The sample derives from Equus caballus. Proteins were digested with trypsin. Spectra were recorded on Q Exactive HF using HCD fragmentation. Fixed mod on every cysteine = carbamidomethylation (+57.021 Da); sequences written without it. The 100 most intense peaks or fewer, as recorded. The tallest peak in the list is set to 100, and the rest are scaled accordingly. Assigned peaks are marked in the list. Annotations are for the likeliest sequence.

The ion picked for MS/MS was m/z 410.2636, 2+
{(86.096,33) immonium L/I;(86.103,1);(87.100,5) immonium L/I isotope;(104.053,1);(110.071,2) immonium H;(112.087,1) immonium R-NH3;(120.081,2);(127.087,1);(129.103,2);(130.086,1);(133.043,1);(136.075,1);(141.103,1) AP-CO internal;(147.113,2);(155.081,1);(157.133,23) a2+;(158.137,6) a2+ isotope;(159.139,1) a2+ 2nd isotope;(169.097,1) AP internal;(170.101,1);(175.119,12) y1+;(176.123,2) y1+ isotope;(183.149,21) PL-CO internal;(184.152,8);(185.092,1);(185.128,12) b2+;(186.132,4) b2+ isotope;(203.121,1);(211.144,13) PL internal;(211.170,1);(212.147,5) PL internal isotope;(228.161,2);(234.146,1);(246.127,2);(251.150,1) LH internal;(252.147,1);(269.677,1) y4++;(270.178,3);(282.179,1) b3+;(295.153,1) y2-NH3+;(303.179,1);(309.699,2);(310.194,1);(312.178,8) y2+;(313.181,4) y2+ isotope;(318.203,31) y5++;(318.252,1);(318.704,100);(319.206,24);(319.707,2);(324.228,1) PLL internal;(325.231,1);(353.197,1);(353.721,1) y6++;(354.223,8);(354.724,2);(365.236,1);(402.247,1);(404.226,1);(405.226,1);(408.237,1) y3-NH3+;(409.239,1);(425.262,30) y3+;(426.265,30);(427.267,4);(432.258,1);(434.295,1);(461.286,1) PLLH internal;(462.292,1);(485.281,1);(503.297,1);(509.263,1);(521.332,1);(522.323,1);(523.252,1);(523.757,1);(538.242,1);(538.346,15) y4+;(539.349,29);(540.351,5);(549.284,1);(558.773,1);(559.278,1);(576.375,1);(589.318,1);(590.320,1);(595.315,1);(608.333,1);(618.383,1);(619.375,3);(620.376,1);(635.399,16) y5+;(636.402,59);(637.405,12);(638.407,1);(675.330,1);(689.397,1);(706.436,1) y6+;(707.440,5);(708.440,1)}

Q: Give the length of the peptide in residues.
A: The peptide is 7 residues long.

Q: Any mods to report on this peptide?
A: None.

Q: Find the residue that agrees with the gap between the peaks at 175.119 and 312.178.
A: The residue mass of histidine (H) is 137.059, which matches the gap of 137.059.

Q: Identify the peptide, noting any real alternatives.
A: LAPLLHR
Chance of being right: 0.99
Alternative assignments: n/a

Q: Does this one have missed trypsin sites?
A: None present.

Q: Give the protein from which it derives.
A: Chromosome 13 C16orf89 homolog (C13H16orf89, F6XS73), residues 145 to 151.